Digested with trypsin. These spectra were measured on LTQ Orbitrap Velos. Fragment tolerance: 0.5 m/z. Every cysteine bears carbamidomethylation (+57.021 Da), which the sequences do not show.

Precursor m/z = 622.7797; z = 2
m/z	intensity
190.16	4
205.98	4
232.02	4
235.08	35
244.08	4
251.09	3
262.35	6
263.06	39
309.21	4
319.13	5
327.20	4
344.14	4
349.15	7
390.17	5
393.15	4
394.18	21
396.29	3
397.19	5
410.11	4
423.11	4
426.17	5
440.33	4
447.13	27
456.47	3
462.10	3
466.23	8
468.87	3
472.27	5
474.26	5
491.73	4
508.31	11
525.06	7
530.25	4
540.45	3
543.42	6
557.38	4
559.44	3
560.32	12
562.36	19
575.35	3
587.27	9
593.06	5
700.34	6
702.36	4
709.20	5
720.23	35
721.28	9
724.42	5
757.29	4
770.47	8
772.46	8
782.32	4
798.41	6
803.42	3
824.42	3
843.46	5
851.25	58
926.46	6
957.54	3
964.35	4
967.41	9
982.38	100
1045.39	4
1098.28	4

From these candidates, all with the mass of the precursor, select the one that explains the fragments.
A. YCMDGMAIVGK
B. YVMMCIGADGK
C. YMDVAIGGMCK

Pick B, YVMMCIGADGK. Ion types: b and y; matched: 3 for A, 15 for B and 2 for C.

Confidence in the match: very strong
Ions assigned: {"a2": 235.08, "b2": 263.06, "y3": 319.13, "y4": 390.17, "b3": 394.18, "y5": 447.13, "b4": 525.06, "y6": 560.32, "y7-H2O": 702.36, "y7": 720.23, "y7 iso1": 721.28, "b6": 798.41, "y8": 851.25, "b8": 926.46, "y9-H2O": 964.35, "y9": 982.38, "b10": 1098.28}